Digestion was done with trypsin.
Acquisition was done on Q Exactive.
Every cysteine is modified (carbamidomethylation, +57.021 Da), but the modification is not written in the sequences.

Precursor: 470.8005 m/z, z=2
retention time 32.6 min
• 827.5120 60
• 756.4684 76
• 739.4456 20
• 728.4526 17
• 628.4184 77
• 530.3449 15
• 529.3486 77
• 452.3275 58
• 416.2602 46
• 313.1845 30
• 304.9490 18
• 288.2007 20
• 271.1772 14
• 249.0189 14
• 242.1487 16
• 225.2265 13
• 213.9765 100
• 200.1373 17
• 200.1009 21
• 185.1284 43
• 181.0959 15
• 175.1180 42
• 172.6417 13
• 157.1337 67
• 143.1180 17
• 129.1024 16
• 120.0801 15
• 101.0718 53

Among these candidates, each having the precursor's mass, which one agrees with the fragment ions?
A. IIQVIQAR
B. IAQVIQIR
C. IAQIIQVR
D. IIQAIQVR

Answer: B
Count of matched b and y ions: 2 for A, 9 for B, 6 for C and 2 for D.

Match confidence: 0.99
Interpreted peaks: imm(Q) (101.0718), a2 (157.1337), y1 (175.1180), b2 (185.1284), int. AQ (200.1009), int. IQ (242.1487), y2-NH3 (271.1772), y2 (288.2007), b3 (313.1845), y3 (416.2602), y4 (529.3486), y5 (628.4184), y6-NH3 (739.4456), y6 (756.4684), y7 (827.5120)